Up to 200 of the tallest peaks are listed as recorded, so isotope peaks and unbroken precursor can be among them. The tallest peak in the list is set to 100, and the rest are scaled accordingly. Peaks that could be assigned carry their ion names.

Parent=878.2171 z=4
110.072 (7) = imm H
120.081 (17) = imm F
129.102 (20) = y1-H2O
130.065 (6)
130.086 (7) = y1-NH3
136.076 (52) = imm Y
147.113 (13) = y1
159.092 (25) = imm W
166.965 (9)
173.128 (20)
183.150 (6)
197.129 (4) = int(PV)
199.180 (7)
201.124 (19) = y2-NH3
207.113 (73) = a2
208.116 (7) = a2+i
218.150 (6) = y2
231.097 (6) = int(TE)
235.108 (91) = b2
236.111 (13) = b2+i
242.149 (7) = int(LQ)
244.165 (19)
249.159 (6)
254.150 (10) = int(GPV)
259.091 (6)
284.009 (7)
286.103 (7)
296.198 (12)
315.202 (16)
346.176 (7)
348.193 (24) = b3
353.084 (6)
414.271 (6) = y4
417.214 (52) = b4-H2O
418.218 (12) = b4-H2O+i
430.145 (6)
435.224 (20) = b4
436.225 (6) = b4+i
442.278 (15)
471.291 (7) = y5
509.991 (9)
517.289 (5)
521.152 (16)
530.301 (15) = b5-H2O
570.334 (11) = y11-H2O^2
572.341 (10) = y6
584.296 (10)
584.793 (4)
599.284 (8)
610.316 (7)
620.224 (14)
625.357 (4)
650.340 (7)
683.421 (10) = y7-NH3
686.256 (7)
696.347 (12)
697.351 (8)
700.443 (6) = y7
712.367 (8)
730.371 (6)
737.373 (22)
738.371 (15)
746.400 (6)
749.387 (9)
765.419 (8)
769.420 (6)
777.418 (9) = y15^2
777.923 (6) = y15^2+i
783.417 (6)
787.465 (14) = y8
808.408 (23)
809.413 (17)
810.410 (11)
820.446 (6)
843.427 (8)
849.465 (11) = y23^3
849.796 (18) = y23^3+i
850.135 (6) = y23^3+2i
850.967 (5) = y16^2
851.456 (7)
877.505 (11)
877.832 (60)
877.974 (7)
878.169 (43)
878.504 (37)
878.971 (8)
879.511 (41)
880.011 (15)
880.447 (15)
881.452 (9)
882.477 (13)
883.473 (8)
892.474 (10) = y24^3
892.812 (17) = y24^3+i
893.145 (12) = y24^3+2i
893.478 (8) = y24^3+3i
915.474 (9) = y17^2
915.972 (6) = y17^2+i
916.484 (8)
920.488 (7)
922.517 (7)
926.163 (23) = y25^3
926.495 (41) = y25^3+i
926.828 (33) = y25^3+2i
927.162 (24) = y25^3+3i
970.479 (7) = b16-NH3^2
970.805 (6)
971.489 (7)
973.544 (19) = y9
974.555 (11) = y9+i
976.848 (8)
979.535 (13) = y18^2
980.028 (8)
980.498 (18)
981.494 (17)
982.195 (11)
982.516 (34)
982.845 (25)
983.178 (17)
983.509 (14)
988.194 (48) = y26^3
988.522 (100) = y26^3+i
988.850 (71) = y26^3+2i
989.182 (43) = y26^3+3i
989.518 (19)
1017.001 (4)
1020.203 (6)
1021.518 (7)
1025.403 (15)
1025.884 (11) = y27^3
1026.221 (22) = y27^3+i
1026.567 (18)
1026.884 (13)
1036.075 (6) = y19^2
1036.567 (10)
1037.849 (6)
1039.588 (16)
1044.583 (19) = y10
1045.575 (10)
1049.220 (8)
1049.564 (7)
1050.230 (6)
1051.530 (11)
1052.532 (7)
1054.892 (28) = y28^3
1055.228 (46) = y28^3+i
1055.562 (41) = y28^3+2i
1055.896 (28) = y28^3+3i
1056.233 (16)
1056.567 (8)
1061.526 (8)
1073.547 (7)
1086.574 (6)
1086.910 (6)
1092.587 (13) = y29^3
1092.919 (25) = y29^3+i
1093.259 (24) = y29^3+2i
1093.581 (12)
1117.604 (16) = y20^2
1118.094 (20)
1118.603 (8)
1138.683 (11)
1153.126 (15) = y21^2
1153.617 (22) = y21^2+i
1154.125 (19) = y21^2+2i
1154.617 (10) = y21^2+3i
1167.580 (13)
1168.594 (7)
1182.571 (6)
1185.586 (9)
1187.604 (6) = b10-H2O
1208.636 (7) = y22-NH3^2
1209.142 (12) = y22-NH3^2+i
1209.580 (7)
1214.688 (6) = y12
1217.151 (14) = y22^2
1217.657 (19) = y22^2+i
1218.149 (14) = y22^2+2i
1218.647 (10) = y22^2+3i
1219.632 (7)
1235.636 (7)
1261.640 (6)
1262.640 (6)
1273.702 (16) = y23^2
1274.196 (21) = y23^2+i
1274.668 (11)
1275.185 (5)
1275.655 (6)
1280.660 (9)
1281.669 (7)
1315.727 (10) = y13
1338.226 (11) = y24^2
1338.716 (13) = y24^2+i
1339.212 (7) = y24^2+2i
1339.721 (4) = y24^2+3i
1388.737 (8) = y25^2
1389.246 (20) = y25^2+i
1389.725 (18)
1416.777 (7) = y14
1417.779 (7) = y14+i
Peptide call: AYLSIWTELQAYIKEFHTTGLAWSKTGPVAK
Confidence: 99%
Backbone bonds with an ion: 27 of 30 | From protein: Adenylyl cyclase-associated protein 1 (CAP1, Q01518) | Protein positions: 185-215 | Order not shown by the fragments: A1-Y2, G20-L21, P28-V29

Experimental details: Organism(s): Homo sapiens. Protein cleavage by trypsin. Precursors were fragmented using HCD.